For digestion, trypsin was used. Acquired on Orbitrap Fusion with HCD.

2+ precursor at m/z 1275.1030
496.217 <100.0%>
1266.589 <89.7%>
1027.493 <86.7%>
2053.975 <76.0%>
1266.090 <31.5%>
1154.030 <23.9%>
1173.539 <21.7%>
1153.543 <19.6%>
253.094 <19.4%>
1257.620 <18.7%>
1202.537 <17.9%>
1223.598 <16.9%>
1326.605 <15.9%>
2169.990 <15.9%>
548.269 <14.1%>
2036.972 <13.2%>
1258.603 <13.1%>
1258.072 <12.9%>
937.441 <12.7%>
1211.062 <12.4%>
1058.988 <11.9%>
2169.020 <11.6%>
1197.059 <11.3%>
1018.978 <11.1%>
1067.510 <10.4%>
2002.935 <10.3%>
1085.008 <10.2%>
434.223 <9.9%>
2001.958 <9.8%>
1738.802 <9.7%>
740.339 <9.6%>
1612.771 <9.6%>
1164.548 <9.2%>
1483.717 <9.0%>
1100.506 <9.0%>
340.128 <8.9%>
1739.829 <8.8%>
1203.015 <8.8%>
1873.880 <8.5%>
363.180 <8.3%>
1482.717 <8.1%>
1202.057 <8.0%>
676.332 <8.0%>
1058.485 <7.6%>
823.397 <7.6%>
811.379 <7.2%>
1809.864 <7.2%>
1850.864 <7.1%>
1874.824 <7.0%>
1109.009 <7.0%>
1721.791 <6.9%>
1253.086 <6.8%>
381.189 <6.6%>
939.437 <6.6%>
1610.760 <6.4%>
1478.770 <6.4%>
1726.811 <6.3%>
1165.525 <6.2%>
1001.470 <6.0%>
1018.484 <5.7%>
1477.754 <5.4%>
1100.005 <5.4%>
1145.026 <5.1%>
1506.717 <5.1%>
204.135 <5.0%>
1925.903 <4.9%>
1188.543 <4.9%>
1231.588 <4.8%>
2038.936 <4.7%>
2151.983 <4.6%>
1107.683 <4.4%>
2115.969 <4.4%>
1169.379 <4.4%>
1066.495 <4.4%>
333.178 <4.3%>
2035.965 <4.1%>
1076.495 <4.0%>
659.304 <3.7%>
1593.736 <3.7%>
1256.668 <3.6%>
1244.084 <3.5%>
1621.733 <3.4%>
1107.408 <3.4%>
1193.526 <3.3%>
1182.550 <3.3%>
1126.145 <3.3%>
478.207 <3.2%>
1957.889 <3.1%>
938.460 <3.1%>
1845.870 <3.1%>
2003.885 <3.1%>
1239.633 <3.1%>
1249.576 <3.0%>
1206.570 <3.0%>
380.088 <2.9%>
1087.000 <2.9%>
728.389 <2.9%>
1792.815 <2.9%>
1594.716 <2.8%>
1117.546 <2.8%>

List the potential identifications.
[+57.0215]-VSHDPFAQQRPYENFQNTEGK
Match confidence: 85%

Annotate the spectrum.
y(2): 204.135
internal HD: 253.094
y(3): 333.178
internal SHD: 340.128
b(3)-H2O: 363.180
b(3): 381.189
y(4): 434.223
b(4)-H2O: 478.207
b(4): 496.217
y(5): 548.269
y(6)-NH3: 659.304
y(6): 676.332
internal PFAQQR: 728.389
b(6): 740.339
b(7): 811.379
y(7): 823.397
y(8): 937.441
b(8): 939.437
b(16)(2+): 1001.470
y(17)-H2O(2+): 1018.484
y(17)-NH3(2+): 1018.978
y(17)(2+): 1027.493
b(17)(2+): 1058.485
b(17)(2+)+i: 1058.988
y(9): 1066.495
b(9): 1067.510
y(18)-NH3(2+): 1076.495
y(18)(2+): 1085.008
b(18)-H2O(2+): 1100.005
b(18)-NH3(2+): 1100.506
b(18)(2+): 1109.009
y(19)-NH3(2+): 1145.026
y(19)(2+): 1153.543
b(19)-H2O(2+): 1164.548
b(19)(2+): 1173.539
y(20)-NH3(2+): 1188.543
b(20)-NH3(2+): 1193.526
y(20)(2+): 1197.059
b(20)(2+): 1202.057
b(10)-NH3: 1206.570
b(10): 1223.598
precursor-H2O(2+): 1266.090
precursor-NH3(2+): 1266.589
y(11): 1326.605
y(12): 1482.717
b(12): 1483.717
y(13)-NH3: 1593.736
y(13): 1610.760
b(13): 1612.771
y(14)-NH3: 1721.791
b(14): 1726.811
y(14): 1738.802
y(15)-NH3: 1792.815
y(15): 1809.864
a(15): 1845.870
b(15): 1873.880
b(16): 2001.958
y(17)-H2O: 2035.965
y(17)-NH3: 2036.972
y(17): 2053.975
b(17): 2115.969
y(18)-NH3: 2151.983
y(18): 2169.020

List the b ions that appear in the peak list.
b3, b4, b6, b7, b8, b9, b10, b12, b13, b14, b15, b16, b17, b18, b19 and b20.

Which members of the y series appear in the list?
y2, y3, y4, y5, y6, y7, y8, y9, y11, y12, y13, y14, y15, y17, y18, y19 and y20.

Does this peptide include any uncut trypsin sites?
None were missed.